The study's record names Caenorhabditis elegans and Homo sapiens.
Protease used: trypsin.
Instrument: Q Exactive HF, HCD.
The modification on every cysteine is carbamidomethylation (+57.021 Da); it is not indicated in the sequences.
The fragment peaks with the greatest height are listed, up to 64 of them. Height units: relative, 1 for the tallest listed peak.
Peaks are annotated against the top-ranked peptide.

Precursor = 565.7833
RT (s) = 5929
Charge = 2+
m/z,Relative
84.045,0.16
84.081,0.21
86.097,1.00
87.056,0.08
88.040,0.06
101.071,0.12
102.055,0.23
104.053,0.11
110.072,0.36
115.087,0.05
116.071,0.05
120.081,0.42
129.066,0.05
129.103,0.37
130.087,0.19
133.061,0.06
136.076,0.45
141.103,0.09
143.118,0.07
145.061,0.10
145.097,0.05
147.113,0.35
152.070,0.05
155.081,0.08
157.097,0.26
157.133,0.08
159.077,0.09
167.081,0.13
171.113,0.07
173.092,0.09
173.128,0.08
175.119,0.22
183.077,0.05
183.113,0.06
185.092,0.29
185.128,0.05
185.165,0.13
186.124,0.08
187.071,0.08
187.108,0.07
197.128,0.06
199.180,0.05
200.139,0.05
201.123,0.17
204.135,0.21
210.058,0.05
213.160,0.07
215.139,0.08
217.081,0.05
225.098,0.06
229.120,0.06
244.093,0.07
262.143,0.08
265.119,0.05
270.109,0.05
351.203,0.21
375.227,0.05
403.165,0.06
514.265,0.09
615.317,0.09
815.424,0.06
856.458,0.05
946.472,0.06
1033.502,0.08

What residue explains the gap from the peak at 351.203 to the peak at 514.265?
A residue mass of 163.063, that of tyrosine (Y), matches the observed gap of 163.062.

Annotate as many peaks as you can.
| m/z | ion |
|---|---|
| 147.113 | y1 |
| 204.135 | y2 |
| 351.203 | y3 |
| 514.265 | y4 |
| 615.317 | y5 |
| 815.424 | y7 |
| 946.472 | y8 |
| 1033.502 | y9 |
| 185.092 | b2 |
| 403.165 | b4 |
| 129.103 | y1-H2O |
| 130.087 | y1-NH3 |
| 186.124 | y2-H2O |
| 187.108 | y2-NH3 |
| 167.081 | b2-H2O |
| 157.097 | a2 |
| 173.128 | internal SI-CO |
| 183.113 | internal SI-H2O |
| 197.128 | internal IT-H2O |
| 201.123 | internal SI |
| 215.139 | internal IT |
| 265.119 | internal TY |
| 84.081 | immonium K-NH3 |
| 86.097 | immonium L/I |
| 104.053 | immonium M |
| 120.081 | immonium F |
| 136.076 | immonium Y |

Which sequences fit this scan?
PSMSITYFGK, 99%

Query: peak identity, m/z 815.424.
You are looking at y7 at m/z 815.424, which corresponds to the last 7 residues (SITYFGK), charge 1+.

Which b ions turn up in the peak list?
b2 and b4.

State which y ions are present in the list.
y1, y2, y3, y4, y5, y7, y8 and y9.

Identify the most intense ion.
m/z 86.097 = immonium L/I; the immonium ion of leucine or isoleucine.